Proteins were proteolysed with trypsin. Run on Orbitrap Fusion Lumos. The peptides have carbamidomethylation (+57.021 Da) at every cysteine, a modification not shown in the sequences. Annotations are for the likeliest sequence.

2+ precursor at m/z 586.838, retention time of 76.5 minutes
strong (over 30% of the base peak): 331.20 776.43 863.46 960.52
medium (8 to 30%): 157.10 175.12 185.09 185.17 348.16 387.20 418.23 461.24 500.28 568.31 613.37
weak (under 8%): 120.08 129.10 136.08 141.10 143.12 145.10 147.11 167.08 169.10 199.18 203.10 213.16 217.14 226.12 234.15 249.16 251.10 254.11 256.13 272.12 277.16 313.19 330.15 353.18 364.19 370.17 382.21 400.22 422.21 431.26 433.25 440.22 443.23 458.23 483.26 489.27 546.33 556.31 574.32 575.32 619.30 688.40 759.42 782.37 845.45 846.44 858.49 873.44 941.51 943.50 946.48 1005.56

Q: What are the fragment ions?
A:
m/z 175.12: y1
m/z 387.20: y3
m/z 500.28: y4
m/z 613.37: y5
m/z 776.43: y6
m/z 863.46: y7
m/z 960.52: y8
m/z 213.16: b2
m/z 370.17: y3-NH3
m/z 483.26: y4-NH3
m/z 845.45: y7-H2O
m/z 846.44: y7-NH3
m/z 943.50: y8-NH3
m/z 185.17: a2
m/z 157.10: int(PS-CO)
m/z 167.08: int(PS-H2O)
m/z 185.09: int(PS)
m/z 249.16: int(YL-CO)
m/z 251.10: int(SY)
m/z 277.16: int(YL)
m/z 330.15: int(PSY-H2O)
m/z 348.16: int(PSY)
m/z 364.19: int(SYL)
m/z 461.24: int(PSYL)
m/z 574.32: int(PSYLL)
m/z 136.08: imm Y

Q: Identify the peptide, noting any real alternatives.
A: IVPSYLLPDR
How sure: 99%